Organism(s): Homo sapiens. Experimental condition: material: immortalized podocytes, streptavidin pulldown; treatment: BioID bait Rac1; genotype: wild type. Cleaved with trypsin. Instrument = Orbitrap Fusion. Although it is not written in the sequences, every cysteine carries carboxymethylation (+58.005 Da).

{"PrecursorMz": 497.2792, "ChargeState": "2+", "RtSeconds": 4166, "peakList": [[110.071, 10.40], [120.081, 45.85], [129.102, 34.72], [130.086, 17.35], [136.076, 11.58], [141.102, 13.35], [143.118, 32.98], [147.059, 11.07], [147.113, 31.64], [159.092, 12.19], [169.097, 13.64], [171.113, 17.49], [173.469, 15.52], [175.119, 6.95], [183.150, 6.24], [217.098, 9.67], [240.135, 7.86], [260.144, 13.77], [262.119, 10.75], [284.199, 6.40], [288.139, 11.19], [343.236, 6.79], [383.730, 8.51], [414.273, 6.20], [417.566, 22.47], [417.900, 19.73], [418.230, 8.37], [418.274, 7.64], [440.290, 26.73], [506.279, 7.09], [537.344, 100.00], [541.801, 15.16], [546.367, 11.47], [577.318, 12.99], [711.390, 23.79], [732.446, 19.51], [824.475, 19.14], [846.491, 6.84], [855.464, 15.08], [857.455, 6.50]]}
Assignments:
  147.11 y1 +K
  418.27 y4 +GTI
  546.37 y5 +K
  732.45 y6 +W
  846.49 y7 +N
  262.12 b2 +FN
  129.10 y1-H2O
  130.09 y1-NH3
  343.24 y3-H2O
  120.08 imm(F)
  159.09 imm(W)
ID: FNWKGTIK
Posterior probability: 99%
Not ruled out: none close
Chemical formula: C48H72N12O11; Error: -0.5 ppm; Matched intensity: 30%; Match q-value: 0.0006; Protein match: Cell growth-regulating nucleolar protein (LYAR, Q9NX58); Protein positions: 309-316